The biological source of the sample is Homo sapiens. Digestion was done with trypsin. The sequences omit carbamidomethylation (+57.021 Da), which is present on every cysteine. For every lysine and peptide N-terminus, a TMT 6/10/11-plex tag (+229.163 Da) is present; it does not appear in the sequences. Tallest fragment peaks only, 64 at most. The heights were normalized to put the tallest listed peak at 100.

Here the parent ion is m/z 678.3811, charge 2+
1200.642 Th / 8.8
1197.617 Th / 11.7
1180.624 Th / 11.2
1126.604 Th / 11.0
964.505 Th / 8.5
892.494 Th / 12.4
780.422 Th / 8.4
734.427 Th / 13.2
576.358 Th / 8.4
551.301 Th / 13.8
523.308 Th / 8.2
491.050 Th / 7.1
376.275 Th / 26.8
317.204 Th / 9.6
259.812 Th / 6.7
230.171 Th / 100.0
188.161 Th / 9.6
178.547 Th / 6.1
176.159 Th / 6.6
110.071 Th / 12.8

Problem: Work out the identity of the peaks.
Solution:
mz,ion
230.171,tag ion
317.204,b1
376.275,y1
523.308,a3
551.301,b3
576.358,y3
734.427,y5
780.422,b6
892.494,y7

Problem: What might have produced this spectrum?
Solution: SFSAGTAEK (99%)